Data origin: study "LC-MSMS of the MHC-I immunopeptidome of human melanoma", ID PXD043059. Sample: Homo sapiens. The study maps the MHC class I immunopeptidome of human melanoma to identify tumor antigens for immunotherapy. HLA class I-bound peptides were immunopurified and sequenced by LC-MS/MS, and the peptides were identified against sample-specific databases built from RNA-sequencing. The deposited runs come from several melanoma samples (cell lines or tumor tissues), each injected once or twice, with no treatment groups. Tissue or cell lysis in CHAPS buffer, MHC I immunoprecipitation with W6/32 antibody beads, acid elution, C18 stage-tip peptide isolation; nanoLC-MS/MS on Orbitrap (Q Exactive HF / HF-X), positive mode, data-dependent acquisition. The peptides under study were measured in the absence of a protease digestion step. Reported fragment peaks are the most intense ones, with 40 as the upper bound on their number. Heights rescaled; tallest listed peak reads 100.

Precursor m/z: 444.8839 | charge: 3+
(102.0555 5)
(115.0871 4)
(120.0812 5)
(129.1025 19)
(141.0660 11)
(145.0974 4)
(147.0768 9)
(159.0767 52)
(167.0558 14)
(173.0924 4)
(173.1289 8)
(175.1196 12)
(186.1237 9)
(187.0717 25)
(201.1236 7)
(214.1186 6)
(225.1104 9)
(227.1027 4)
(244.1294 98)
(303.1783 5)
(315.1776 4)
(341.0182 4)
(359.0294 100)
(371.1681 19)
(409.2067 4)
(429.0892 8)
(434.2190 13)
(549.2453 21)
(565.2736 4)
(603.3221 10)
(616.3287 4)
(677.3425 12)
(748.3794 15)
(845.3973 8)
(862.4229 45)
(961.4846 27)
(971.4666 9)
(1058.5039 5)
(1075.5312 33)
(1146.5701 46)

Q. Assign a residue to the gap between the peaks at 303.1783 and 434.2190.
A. Peak-to-peak difference 131.0407; matches methionine (M), residue mass 131.0405.

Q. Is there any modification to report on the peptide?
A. Nope.

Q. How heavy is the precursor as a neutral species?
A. Using (m/z − 1.00728) × 3, the mass is 1331.630 Da.

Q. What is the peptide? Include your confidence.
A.
1. DAANVNAKDMAGR [0.99]

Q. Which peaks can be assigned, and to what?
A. KD internal 244.1294, a_2 159.0767, y_11 1146.5701, y_8 862.4229, y_10 1075.5312, y_9 961.4846, b_2 187.0717, y_5 549.2453, y_7 748.3794, y_4 434.2190, y_1 175.1196, y_6 677.3425, NV-CO internal 186.1237, y_8-NH3 845.3973, NV internal 214.1186, y_10-NH3 1058.5039, y_3 303.1783, y_11-NH3²⁺ 565.2736

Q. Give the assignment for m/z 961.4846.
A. The peak at m/z 961.4846 is y_9: the last 9 residues (VNAKDMAGR), charge 1+.

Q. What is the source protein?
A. Poly [ADP-ribose] polymerase tankyrase-1 (TNKS, O95271), residues 203 to 215.